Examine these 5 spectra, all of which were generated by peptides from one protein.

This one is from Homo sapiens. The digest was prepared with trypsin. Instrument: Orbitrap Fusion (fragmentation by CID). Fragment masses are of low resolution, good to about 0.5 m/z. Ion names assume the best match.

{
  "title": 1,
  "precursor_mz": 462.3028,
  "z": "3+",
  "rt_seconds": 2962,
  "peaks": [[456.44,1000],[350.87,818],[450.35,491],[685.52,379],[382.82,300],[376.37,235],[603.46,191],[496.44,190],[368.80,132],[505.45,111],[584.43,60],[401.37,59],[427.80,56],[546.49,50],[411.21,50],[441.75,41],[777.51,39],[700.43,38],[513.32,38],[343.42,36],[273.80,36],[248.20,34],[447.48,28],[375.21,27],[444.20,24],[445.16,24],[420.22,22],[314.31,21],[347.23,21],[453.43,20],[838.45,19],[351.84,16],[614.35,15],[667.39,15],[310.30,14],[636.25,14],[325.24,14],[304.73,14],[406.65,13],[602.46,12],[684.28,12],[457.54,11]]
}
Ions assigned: 376.37 y1 | 546.49 y2 | 273.80 y2++ | 603.46 y3 | 700.43 y4 | 350.87 y4++ | 401.37 y5++ | 513.32 b3 | 584.43 b4 | 685.52 b5 | 343.42 b5++ | 420.22 b7++ | 505.45 b8++ | 427.80 y6-H2O++ | 382.82 b6-H2O++ | 496.44 b8-H2O++ | 456.44 precursor-H2O+++
Suggested sequence: (+229.16)-ALVATPGK(+42.01)K(+229.16)
Probability correct: 0.99
Alternative assignments: -

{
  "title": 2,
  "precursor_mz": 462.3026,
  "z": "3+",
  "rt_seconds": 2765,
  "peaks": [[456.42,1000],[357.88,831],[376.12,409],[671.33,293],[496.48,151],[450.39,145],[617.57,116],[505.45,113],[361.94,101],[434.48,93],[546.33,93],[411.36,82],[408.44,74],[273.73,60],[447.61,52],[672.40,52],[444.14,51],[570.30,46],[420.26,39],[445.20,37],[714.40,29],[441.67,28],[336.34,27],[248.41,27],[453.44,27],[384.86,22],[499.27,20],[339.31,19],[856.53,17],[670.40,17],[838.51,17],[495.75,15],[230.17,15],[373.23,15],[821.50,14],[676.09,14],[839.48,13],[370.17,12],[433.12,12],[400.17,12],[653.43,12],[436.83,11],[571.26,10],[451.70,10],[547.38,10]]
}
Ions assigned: 376.12 y1 | 546.33 y2 | 273.73 y2++ | 714.40 y4 | 357.88 y4++ | 408.44 y5++ | 499.27 b3 | 570.30 b4 | 671.33 b5 | 336.34 b5++ | 384.86 b6++ | 420.26 b7++ | 505.45 b8++ | 411.36 b7-H2O++ | 496.48 b8-H2O++ | 456.42 precursor-H2O+++ | 547.38 y2 isotope | 571.26 b4 isotope | 672.40 b5 isotope
Suggested sequence: (+229.16)-VAVATPAK(+42.01)K(+229.16)
Probability correct: 0.99
Alternative assignments: -

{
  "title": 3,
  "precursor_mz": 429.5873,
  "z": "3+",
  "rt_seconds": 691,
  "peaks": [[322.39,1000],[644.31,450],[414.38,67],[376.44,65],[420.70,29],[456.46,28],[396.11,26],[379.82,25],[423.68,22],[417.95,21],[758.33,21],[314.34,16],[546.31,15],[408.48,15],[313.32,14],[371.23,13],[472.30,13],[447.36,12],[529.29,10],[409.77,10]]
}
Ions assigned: 376.44 y1 | 758.33 y4 | 379.82 y4++ | 472.30 b2 | 644.31 b4 | 456.46 b6++ | 322.39 y3++ or b4++ | 423.68 precursor-H2O+++
Suggested sequence: (+229.16)-NQGDPK(+42.01)K(+229.16)
Probability correct: 0.99
Alternative assignments: -

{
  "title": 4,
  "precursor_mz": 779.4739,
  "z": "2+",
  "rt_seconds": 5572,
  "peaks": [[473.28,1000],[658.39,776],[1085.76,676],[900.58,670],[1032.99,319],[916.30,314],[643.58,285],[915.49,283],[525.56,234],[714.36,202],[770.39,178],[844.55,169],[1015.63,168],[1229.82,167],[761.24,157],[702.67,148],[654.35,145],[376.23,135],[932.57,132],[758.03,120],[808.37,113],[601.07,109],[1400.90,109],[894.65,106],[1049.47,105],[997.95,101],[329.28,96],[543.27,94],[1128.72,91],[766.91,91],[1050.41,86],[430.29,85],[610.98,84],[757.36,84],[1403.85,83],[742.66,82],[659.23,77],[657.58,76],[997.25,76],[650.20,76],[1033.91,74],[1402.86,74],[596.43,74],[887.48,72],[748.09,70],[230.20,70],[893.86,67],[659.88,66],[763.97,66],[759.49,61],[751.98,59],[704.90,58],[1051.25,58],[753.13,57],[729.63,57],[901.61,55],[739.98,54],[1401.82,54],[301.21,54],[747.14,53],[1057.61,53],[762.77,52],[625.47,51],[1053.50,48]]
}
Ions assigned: 376.23 y1 | 473.28 y2 | 643.58 y3 | 714.36 y4 | 900.58 y5 | 1015.63 y6 | 1128.72 y7 | 1229.82 y8 | 329.28 b1 | 430.29 b2 | 543.27 b3 | 658.39 b4 | 844.55 b5 | 915.49 b6 | 1085.76 b7 | 625.47 y3-H2O | 525.56 b3-H2O | 301.21 a1 | 887.48 a6 | 1057.61 a7 | 770.39 precursor-H2O++ | 659.23 b4 isotope | 901.61 y5 isotope
Suggested sequence: (+229.16)-VTLDWAK(+42.01)PK(+229.16)
Probability correct: 0.99
Alternative assignments: -

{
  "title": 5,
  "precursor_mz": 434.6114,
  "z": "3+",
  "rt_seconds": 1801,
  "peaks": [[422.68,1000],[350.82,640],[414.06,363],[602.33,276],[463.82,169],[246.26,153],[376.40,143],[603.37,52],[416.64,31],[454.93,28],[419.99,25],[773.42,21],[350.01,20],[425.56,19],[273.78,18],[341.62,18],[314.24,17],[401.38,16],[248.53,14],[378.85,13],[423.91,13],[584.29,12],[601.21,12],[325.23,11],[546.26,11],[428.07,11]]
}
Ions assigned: 376.40 y1 | 350.82 y4++ | 602.33 b4 | 463.82 b7++ | 454.93 b7-H2O++
Suggested sequence: (+229.16)-AVTTPGK(+42.01)K(+229.16)
Probability correct: 0.99
Alternative assignments: -

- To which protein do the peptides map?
  Nucleolin (NCL, P19338).

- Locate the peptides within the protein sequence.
  NQGDPKK (10-16), VAVATPAKK (72-80), AVTTPGKK (103-110), ALVATPGKK (117-125), VTLDWAKPK (640-648).

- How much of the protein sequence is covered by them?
  The sequence coverage is 42 of 710 residues, equal to 6%.